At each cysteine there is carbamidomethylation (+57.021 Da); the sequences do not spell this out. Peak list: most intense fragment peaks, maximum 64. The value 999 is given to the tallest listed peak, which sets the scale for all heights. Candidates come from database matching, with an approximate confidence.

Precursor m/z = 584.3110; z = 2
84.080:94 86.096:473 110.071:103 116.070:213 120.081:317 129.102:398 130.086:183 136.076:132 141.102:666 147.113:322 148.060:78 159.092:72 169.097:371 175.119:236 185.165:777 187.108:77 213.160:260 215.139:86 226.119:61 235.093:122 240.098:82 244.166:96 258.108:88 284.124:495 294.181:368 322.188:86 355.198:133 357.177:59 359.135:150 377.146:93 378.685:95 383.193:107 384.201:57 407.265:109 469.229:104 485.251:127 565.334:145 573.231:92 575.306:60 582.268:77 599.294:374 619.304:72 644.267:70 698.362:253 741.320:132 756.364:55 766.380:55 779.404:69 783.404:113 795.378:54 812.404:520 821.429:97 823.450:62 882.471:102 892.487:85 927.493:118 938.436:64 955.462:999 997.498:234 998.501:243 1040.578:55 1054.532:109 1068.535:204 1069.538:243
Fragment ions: 175.119 y1 +R, 322.188 y2 +F, 485.251 y3 +Y, 599.294 y4 +N, 698.362 y5 +V, 812.404 y6 +N, 955.462 y7 +E(me), 1054.532 y8 +V, 213.160 b2 +LV, 582.268 y4-NH3, 795.378 y6-NH3, 938.436 y7-NH3, 469.229 y7-H2O(2+), 185.165 a2, 575.306 parent-H2O(2+), 240.098 internal E(me)N-H2O, 258.108 internal E(me)N, 357.177 internal VE(me)N, 86.096 imm(L/I), 120.081 imm(F), 136.076 imm(Y)
Call: LVE(me)NVNYFR (90%)
Modifications: methylation on E3
Protein match: 2-amino-3-ketobutyrate coenzyme A ligase (kbl, A0A2G9II59)
Location: 299-307
Precursor neutral mass: 1166.607 Da
Residues whose order the peaks leave open: none

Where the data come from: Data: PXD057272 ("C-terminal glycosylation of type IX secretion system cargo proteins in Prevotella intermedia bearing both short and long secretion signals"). The sample is from Prevotella intermedia ATCC 25611 = DSM 20706. Anaerobic culture 24 h; membrane, vesicle and culture fluid fractions; partial TFMS deglycosylation; SDS-PAGE into 12 gel segments, in-gel trypsin digestion; nanoLC-MS/MS on Orbitrap Fusion Lumos with FAIMS (-25/-45 V), HCD and targeted CID. Proteolysis was carried out with trypsin. The instrument in this experiment was Orbitrap Fusion Lumos.